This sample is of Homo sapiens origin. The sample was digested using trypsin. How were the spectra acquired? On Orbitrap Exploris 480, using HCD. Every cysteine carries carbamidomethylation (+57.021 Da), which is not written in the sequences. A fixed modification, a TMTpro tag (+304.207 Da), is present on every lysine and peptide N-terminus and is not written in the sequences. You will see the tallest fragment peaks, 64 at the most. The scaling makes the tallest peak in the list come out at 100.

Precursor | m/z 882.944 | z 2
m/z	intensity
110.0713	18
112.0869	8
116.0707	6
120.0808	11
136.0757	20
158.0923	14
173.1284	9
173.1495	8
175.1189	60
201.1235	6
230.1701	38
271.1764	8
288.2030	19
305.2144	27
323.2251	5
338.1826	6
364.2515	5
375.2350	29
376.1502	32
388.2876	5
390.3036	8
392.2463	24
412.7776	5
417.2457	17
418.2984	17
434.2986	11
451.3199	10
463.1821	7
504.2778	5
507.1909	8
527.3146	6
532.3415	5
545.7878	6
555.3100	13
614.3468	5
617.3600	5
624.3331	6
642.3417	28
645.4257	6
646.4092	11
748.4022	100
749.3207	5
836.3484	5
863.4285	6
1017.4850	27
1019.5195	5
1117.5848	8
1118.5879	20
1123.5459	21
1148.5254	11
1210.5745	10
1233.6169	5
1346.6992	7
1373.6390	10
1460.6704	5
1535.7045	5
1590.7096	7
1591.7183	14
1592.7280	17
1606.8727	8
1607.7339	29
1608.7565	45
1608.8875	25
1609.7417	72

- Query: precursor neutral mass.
  That works out to 1763.873 Da: (m/z − 1.00728) × 2.

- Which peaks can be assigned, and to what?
  175.12,y1
288.20,y2
375.24,y3
504.28,y4
617.36,y5
748.40,y6
863.43,y7
1123.55,y9
1210.57,y10
1373.64,y11
392.25,b1
555.31,b2
642.34,b3
1017.49,b6
1148.53,b7
158.09,y1-NH3
271.18,y2-NH3
624.33,b3-H2O
364.25,a1
527.31,a2
614.35,a3
173.13,internal SI-CO
201.12,internal SI
376.15,internal PYD
463.18,internal SPYD
507.19,internal PYDM
749.32,internal PYDMLE
112.09,Imm-R-NH3
136.08,Imm-Y
305.21,intact tag

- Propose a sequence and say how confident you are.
  SYSPYDMLESIR
Chance of being right: 99%

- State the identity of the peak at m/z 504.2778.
  The signal at m/z 504.2778 is annotated y4: the last 4 residues (ESIR), charge 1+.

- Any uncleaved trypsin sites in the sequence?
  There are none.

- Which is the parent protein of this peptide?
  Annexin A2 (ANXA2, P07355), residues 234 to 245 (other genes whose proteins hold it: 1).

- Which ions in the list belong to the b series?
  b1, b2, b3, b6 and b7.